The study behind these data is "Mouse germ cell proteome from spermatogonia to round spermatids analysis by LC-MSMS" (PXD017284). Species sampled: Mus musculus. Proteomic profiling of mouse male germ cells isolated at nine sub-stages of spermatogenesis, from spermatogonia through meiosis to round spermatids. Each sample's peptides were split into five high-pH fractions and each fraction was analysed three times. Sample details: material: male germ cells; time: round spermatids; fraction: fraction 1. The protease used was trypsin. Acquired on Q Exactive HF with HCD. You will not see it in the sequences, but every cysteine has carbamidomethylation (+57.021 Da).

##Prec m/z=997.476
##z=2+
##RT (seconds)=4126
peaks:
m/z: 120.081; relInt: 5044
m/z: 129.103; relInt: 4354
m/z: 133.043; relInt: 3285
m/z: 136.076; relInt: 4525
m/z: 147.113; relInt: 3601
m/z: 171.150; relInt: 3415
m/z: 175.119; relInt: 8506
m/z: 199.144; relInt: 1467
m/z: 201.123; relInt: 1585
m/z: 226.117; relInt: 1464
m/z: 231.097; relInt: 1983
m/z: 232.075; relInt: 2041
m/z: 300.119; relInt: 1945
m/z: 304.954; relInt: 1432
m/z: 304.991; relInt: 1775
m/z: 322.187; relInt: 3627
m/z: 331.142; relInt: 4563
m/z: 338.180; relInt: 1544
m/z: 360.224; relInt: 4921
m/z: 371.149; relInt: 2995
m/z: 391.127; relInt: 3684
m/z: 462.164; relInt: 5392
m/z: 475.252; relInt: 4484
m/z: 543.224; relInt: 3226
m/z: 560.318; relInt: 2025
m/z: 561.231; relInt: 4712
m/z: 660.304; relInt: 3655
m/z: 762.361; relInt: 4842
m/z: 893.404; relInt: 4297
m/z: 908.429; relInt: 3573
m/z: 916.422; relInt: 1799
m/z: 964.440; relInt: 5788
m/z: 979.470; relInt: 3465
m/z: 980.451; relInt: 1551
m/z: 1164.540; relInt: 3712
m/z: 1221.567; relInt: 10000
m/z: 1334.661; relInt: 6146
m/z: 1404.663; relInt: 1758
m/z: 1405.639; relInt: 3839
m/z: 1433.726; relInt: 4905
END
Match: TECAVVLGSLAMGTEN(+0.98)NVK [95%]
Mods: deamidation on N16
Chemical formula: C82H140N22O31S2
Monoisotopic mass: 1992.9496 Da
Share of listed intensity explained: 63%
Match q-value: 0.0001
Protein: Armadillo repeat-containing protein 8 (Armc8, Q9DBR3)
Protein positions: 81-99
Organism: Mus musculus
Stretches of unproven order: T1-E2, G8-L10, G13-E15, N17-V18
Fragment annotation: {"129.10": "y(1)-H2O", "133.04": "immonium C(cam)", "147.11": "y(1)", "171.15": "internal VV-CO", "199.14": "internal VV", "201.12": "internal SL", "231.10": "b(2)", "232.08": "internal CA", "331.14": "internal CAV", "360.22": "y(3)", "391.13": "b(3)", "462.16": "b(4)", "475.25": "y(4)", "543.22": "b(5)-H2O", "561.23": "b(5)", "660.30": "b(6)", "762.36": "y(7)", "893.40": "y(8)", "964.44": "y(9)", "1221.57": "y(12)", "1334.66": "y(13)", "1433.73": "y(14)"}